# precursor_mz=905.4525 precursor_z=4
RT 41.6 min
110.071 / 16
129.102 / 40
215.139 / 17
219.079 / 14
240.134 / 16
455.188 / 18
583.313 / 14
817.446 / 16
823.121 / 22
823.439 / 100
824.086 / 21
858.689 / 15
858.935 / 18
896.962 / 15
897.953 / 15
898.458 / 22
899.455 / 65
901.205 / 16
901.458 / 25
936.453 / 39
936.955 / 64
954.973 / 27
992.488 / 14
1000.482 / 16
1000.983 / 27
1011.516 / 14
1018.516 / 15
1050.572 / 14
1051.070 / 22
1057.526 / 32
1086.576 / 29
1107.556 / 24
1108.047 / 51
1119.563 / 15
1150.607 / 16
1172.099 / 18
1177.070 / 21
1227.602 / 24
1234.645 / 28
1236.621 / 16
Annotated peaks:
mz,ion
110.071,imm(H)
455.188,b4
583.313,b11++
897.953,y14++
898.458,y14++ isotope
901.205,parent-NH3++++
901.458,parent-NH3++++ isotope
954.973,y15++
1011.516,y16++
1119.563,y18++
1177.070,y19++
1227.602,y20++
ID: TSHEIGKIADITDDTLNGMIKQEWLDSFRER
Estimated confidence: tentative, 60%

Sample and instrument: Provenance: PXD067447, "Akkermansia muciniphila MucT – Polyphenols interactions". The sample derives from Akkermansia muciniphila ATCC BAA-835. Sample conditions: strain: MucT (ATCC BAA-835); material: cells; medium: basal medium; treatment: vehicle control; time: 21 h. The proteins had been digested by trypsin. Spectra from Orbitrap Exploris 480, fragmentation method HCD.